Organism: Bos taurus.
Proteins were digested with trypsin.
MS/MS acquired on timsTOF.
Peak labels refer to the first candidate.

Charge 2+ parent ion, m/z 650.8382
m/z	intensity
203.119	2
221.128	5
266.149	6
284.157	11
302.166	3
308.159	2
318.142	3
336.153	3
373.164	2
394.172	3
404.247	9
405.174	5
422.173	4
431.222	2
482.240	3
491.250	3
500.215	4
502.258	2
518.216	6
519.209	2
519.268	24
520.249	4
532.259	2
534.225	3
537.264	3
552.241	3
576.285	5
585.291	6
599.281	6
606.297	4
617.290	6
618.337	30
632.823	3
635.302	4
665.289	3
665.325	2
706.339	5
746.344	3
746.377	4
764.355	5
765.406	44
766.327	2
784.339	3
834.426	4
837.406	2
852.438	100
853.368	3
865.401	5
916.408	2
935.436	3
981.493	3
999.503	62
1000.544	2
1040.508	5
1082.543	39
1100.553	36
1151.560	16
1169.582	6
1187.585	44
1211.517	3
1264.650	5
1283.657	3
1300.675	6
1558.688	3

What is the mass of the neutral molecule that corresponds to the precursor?
1299.662 Da, the result of (m/z minus 1.00728) times 2.

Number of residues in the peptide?
Peptide length = 12 residues.

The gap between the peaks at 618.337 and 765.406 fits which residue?
Difference 147.069, in line with phenylalanine (F) (residue mass 147.068).

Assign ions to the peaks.
y4 at 404.247; y5 +D at 519.268; y6 +V at 618.337; y7 +F at 765.406; y8 +S at 852.438; y9 +F at 999.503; y10 +T at 1100.553; y11 +S at 1187.585; b3 +IST at 302.166; y8-H2O at 834.426; y9-H2O at 981.493; y9-H2O 2+ at 491.250; y10-H2O at 1082.543; y11-H2O at 1169.582; y11-H2O 2+ at 585.291; b3-H2O at 284.157; b4-H2O at 431.222; b6-H2O at 665.325; internal STF-H2O at 318.142; internal STF at 336.153

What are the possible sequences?
  ISTFSFVDSVAK - 0.99

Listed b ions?
b3.

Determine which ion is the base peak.
The signal at m/z 852.438 corresponds to y8, namely the last 8 residues (SFVDSVAK), charge 1+.

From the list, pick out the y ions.
y4, y5, y6, y7, y8, y9, y10 and y11.

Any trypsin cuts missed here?
No missed cleavages.